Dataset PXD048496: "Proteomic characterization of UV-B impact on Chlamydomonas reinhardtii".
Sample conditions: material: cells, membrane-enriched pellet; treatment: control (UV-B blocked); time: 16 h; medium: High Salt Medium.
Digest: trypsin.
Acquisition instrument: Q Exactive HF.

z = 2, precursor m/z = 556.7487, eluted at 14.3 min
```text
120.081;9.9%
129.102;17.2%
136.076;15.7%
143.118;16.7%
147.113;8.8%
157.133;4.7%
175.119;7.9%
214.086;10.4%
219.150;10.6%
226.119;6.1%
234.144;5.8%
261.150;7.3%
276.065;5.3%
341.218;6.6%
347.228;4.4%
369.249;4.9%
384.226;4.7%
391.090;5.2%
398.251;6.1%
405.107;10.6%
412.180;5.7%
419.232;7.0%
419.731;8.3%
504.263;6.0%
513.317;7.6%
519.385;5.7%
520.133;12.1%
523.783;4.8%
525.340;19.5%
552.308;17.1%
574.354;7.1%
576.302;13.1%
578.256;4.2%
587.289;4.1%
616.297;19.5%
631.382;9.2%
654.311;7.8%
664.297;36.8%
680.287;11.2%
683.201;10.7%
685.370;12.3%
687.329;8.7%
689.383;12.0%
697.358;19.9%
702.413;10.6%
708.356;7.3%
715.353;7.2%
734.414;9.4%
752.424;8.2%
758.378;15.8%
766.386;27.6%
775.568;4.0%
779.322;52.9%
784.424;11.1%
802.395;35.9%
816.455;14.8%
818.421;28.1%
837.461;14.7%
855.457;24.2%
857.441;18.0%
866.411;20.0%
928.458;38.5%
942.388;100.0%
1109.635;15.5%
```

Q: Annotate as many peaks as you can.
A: y1 +K = 147.113, y4 +DEI = 504.263, y5 +C(+57.02) = 664.297, y6 +D = 779.322, y7 +Y = 942.388, y1-H2O = 129.102, a2 = 143.118, int DC(+57.02)D = 391.090, int C(+57.02)DE = 405.107, int DC(+57.02)DE = 520.133, Y immonium = 136.076

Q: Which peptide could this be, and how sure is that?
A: {"AVYDC(+57.02)DEIK": "99%"}

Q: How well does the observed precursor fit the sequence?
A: That is an error of -2.5 ppm, since the calculated m/z is 556.7501.